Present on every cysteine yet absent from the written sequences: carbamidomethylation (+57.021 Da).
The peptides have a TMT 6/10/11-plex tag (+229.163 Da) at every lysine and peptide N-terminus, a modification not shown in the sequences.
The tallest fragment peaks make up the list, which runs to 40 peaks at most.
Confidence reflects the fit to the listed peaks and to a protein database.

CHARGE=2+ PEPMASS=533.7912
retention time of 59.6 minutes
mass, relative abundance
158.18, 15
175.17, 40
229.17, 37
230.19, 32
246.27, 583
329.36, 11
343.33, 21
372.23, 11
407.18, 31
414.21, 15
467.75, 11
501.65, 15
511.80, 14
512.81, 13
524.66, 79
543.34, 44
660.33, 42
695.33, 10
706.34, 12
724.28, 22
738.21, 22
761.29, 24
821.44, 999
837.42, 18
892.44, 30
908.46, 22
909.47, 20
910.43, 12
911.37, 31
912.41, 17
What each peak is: y1 (175.17), y2 (246.27), y6 (724.28), b1 (343.33), b3 (543.34), b5 (821.44), b6 (892.44), y2-NH3 (229.17)
Peptide call: LAEYDAR
Assignment confidence: confident, 99%
Molecular formula: C44[13C]4H76N11[15N]O15
Monoisotopic mass: 1065.5658 Da
Precursor mass error: +2.0 ppm
Matched intensity: 79%
Bond coverage: 4 of 6
From protein: Hypoxia up-regulated protein 1 (PAPYR_1674, A0ABQ8UYX5)
Organism: Paratrimastix pyriformis
Stretches of unproven order: A2-E3, Y4-D5

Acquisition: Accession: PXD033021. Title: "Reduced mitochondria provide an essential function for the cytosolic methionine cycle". The material is from Paratrimastix pyriformis. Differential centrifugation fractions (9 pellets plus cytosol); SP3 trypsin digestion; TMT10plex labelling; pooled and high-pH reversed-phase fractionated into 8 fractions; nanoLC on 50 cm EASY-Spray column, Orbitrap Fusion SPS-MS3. Recorded for this sample: material: cells; tmt channels: differential centrifugation subcellular fractions (LOPIT). For digestion, trypsin was used. Tandem mass spectra were obtained on Orbitrap Fusion by means of CID fragmentation. The fragment scans are low resolution (about ±0.5 m/z).